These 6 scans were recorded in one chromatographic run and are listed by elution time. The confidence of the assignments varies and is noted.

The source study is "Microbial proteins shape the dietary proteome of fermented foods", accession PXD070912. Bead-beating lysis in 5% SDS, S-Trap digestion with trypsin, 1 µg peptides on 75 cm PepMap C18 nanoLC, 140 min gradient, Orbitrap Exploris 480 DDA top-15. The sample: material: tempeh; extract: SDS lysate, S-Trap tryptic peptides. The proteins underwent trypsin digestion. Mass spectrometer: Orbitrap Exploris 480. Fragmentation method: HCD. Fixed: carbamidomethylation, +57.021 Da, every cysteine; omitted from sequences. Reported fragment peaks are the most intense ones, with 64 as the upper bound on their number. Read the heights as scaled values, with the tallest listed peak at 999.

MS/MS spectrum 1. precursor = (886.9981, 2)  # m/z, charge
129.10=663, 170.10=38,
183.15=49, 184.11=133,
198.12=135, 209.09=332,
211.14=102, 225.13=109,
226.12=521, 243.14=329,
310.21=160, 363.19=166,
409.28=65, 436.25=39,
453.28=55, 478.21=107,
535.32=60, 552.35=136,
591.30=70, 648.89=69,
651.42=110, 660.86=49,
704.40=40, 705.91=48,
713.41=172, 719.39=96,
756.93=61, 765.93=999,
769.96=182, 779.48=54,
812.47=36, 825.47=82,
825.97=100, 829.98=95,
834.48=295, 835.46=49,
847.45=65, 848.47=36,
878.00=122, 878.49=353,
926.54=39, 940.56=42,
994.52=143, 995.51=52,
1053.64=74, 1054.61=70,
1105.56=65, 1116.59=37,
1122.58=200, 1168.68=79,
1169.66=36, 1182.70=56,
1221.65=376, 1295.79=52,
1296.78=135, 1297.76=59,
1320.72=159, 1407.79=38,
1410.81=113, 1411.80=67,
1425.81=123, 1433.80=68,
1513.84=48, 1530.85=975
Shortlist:
- KVQPVVDFTVKLDER (prob. 0.55)
- anything else (prob. 0.45)
Peak identities: 1122.58 (y9); 1221.65 (y10); 1320.72 (y11); 660.86 (y11 2+); 453.28 (b4); 552.35 (b5); 651.42 (b6); 1105.56 (y9-NH3); 211.14 (b2-NH3); 436.25 (b4-NH3); 535.32 (b5-NH3); 878.00 (parent-H2O 2+); 878.49 (parent-NH3 2+)

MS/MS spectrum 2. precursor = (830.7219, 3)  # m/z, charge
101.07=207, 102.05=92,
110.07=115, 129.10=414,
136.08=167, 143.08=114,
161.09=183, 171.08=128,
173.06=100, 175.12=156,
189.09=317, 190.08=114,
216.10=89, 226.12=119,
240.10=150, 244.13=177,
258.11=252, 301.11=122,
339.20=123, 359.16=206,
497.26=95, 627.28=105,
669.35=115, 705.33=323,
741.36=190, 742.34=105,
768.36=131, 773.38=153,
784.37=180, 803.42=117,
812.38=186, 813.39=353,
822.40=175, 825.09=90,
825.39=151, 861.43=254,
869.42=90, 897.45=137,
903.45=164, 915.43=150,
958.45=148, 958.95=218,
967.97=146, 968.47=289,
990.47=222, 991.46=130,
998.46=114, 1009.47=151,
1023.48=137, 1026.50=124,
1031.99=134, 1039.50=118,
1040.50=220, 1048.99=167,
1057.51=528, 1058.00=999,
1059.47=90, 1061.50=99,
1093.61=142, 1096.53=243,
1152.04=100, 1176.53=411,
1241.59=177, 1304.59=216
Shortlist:
- TSSTPTSGSGSWLSQELDATGHQR (prob. 0.90)
Formula: C102H160N32O41
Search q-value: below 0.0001
Peak identities: 175.12 (y1); 497.26 (y4); 784.37 (y7); 897.45 (y8); 1026.50 (y9); 1241.59 (y11); 958.45 (y18 2+); 1057.51 (y20 2+); 189.09 (b2); 1009.47 (y9-NH3); 1048.99 (y20-NH3 2+); 171.08 (b2-H2O); 258.11 (b3-H2O); 359.16 (b4-H2O); 161.09 (a2); 101.07 (imm Q); 102.05 (imm E); 110.07 (imm H); 958.95 (y18 2+ M+1)

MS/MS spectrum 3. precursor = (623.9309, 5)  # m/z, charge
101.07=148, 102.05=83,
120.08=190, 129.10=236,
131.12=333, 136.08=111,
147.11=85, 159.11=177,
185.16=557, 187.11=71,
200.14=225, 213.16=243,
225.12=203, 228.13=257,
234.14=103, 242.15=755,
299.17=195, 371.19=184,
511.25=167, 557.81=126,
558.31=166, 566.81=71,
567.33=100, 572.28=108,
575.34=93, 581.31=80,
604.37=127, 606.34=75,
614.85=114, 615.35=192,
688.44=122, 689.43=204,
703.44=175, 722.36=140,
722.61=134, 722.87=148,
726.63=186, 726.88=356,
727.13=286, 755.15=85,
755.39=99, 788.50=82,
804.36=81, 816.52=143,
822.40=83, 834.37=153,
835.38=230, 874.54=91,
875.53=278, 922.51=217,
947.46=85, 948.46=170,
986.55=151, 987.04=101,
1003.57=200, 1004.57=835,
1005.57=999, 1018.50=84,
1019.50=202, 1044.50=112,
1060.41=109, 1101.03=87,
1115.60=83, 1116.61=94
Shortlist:
- VLFGREEGQQQGEERLQESVIVEISKK (prob. 0.90)
Formula: C134H223N39O46
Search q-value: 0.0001
Peak identities: 147.11 (y1); 159.11 (y4 3+); 604.37 (y5); 703.44 (y6); 816.52 (y7); 922.51 (y16 2+); 615.35 (y16 3+); 986.55 (y17 2+); 213.16 (b2); 1101.03 (b19 2+); 129.10 (y1-H2O); 557.81 (y10-NH3 2+); 185.16 (a2); 371.19 (internal LQE); 101.07 (imm Q); 102.05 (imm E); 120.08 (imm F); 558.31 (y10-NH3 2+ M+1)

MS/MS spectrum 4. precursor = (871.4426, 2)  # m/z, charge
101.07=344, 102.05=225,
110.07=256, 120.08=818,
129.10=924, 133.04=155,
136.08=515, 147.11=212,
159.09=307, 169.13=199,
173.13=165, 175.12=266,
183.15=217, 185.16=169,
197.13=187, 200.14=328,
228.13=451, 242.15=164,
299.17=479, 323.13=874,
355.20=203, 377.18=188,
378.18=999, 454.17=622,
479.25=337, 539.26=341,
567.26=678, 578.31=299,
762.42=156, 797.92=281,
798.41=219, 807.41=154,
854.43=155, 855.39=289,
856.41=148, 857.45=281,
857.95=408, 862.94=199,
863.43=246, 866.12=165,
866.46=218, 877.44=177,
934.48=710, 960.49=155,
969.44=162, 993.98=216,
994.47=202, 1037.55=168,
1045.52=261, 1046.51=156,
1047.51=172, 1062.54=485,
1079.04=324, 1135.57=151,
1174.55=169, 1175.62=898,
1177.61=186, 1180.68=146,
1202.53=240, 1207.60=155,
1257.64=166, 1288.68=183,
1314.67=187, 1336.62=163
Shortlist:
- [Gln->pyro-Glu]-QPNMILQGDAIVTSSGK (prob. 0.99)
Formula: C74H124N20O26S
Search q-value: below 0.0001
Peak identities: 147.11 (y1); 479.25 (y5); 578.31 (y6); 934.48 (y10); 1062.54 (y11); 1175.62 (y12); 323.13 (b3); 454.17 (b4); 567.26 (b5); 129.10 (y1-H2O); 1045.52 (y11-NH3); 807.41 (y16-NH3 2+); 539.26 (a5); 299.17 (internal LQG); 101.07 (imm Q)

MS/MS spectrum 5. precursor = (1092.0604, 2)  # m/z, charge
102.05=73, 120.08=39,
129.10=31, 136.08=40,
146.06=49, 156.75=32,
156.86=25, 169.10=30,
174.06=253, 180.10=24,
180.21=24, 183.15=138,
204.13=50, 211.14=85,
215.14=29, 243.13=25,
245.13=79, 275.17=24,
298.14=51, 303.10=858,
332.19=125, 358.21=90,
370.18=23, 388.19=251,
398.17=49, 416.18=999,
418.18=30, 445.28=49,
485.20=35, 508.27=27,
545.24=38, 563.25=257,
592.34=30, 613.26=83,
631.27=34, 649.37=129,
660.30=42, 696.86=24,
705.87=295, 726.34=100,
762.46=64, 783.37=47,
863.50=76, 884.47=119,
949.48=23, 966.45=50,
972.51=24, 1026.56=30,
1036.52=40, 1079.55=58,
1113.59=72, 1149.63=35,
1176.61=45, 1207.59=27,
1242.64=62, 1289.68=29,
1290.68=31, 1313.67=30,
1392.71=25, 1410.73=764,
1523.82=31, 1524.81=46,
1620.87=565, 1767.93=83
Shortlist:
- [Acetyl]-MEIFPIPAESYTLGFIGAGK (prob. 0.99)
Formula: C103H155N21O29S
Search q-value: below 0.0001
Peak identities: 204.13 (y2); 275.17 (y3); 332.19 (y4); 445.28 (y5); 592.34 (y6); 649.37 (y7); 762.46 (y8); 863.50 (y9); 1026.56 (y10); 1113.59 (y11); 1242.64 (y12); 1313.67 (y13); 1410.73 (y14); 705.87 (y14 2+); 1523.82 (y15); 1620.87 (y16); 1767.93 (y17); 884.47 (y17 2+); 174.06 (b1); 303.10 (b2); 416.18 (b3); 563.25 (b4); 660.30 (b5); 129.10 (y1-H2O); 1392.71 (y14-H2O); 696.86 (y14-H2O 2+); 398.17 (b3-H2O); 545.24 (b4-H2O); 146.06 (a1); 388.19 (a3); 169.10 (internal PA); 183.15 (internal PI-CO); 211.14 (internal PI); 215.14 (internal TL); 243.13 (internal EI); 245.13 (internal FP); 298.14 (internal PAE); 358.21 (internal IFP); 508.27 (internal PIPAE); 102.05 (imm E); 120.08 (imm F); 136.08 (imm Y); 1524.81 (y15 M+1)

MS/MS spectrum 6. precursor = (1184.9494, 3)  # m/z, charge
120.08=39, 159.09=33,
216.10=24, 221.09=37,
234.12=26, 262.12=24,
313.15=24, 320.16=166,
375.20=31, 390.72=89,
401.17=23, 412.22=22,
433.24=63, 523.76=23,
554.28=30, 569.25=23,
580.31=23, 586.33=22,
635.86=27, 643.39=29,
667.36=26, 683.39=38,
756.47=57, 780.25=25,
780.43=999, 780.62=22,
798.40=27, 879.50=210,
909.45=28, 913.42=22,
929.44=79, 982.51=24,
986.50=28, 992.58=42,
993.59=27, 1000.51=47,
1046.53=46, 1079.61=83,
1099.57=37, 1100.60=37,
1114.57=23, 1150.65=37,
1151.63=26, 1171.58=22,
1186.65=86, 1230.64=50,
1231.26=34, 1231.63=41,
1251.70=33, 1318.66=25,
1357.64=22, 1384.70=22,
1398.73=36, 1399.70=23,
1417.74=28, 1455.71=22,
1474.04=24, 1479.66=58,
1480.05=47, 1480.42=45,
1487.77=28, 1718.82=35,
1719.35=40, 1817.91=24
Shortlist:
- GYVLPIIDDIMSVDWVADDLATASLVPPPGSAVR (prob. 0.90)
Formula: C161H254N38O50S
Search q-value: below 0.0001
Peak identities: 586.33 (y6); 683.39 (y7); 780.43 (y8); 390.72 (y8 2+); 879.50 (y9); 992.58 (y10); 1079.61 (y11); 1150.65 (y12); 1251.70 (y13); 1455.71 (y28 2+); 221.09 (b2); 320.16 (b3); 433.24 (b4); 643.39 (b6); 756.47 (b7); 1230.64 (b11); 1398.73 (b13-H2O); 216.10 (internal GSA); 313.15 (internal PGSA); 401.17 (internal VADD); 412.22 (internal PGSAV); 554.28 (internal PIIDD); 667.36 (internal PIIDDI); 159.09 (imm W)